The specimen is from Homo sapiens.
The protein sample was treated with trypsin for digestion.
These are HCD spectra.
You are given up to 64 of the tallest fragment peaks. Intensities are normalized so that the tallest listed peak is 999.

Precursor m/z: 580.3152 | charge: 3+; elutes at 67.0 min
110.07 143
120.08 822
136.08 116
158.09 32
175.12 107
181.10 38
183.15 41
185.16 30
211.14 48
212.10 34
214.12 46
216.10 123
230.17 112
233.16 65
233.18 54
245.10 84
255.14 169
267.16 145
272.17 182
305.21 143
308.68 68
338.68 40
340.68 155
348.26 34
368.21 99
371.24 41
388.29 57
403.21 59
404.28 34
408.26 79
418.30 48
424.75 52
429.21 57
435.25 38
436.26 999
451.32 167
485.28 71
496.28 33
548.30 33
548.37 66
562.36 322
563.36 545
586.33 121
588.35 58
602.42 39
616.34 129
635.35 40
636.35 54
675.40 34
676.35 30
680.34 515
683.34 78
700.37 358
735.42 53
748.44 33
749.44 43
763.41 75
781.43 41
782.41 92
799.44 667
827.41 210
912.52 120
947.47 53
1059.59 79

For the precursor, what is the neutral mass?
First m/z − 1.00728, then × 3: 1737.924 Da.

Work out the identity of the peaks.
436.26 = b(1), 120.08 = imm(F), 799.44 = y(7), 680.34 = b(3), 700.37 = y(6), 827.41 = b(4), 272.17 = y(2), 255.14 = y(2)-NH3, 305.21 = whole tag, 616.34 = b(3)-CH4SO, 216.10 = internal NT, 586.33 = y(5), 912.52 = y(8), 175.12 = y(1), 782.41 = y(7)-NH3, 245.10 = internal PM[Oxidation], 1059.59 = y(9), 408.26 = a(1), 683.34 = y(6)-NH3, 763.41 = b(4)-CH4SO, 485.28 = y(4), 429.21 = internal VNTN, 214.12 = internal VN, 781.43 = y(7)-H2O, 371.24 = y(3), 158.09 = y(1)-NH3

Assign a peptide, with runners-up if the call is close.
[TMTpro]-MPM[Oxidation]FIVNTNVPR
Conf.: 99%